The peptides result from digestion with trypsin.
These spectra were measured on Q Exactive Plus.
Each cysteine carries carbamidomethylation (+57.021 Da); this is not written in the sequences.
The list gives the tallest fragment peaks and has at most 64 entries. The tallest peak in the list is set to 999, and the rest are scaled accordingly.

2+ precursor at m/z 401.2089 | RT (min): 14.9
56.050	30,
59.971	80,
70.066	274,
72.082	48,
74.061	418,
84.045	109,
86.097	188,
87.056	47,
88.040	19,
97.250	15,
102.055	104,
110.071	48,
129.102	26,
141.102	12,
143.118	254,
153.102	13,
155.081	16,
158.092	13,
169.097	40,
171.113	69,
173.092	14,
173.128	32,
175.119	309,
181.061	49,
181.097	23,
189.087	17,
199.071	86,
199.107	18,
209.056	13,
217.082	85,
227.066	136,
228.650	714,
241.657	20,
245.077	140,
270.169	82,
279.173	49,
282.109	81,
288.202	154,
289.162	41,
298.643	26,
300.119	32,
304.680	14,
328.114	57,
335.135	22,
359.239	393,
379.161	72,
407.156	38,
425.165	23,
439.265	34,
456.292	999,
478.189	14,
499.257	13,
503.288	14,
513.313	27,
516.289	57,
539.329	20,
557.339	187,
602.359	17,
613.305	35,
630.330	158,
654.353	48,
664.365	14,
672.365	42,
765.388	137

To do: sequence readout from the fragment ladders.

Charge 2+ and m/z 401.2089 put the neutral mass of the precursor at 800.403 Da.

Here is the y series, read from the C-terminus and starting from water plus a proton (19.018):
y1 175.119: +156.101 = R
y2 288.202: +113.083 = L/I
y3 359.239: +71.037 = A
y4 456.292: +97.053 = P
y5 557.339: +101.047 = T
y6 672.365: +115.026 = D
Step from the last y ion to MH+: 129.05 = E

The peptide that matches is EDTPAIR, with a calculated mass of 800.403 Da. The mass differences alone cannot distinguish L from I.

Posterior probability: 0.99
Peak assignments: {"P immonium": 70.066, "T immonium": 74.061, "E-H2O immonium": 84.045, "L/I immonium": 86.097, "D immonium": 88.040, "a(1)": 102.055, "internal-PA-CO": 141.102, "y(1)-NH3": 158.092, "internal-PA": 169.097, "internal-TP-CO": 171.113, "y(1)": 175.119, "internal-TP-H2O": 181.097, "internal-TP": 199.107, "a(2)": 217.082, "b(2)-H2O": 227.066, "y(4)^2+": 228.650, "b(2)": 245.077, "y(5)-H2O^2+": 270.169, "y(5)^2+": 279.173, "y(2)": 288.202, "b(3)-H2O": 328.114, "y(3)": 359.239, "b(4)-H2O": 425.165, "y(4)-NH3": 439.265, "y(4)": 456.292, "y(5)-H2O": 539.329, "y(5)": 557.339, "y(6)-H2O": 654.353, "y(6)": 672.365}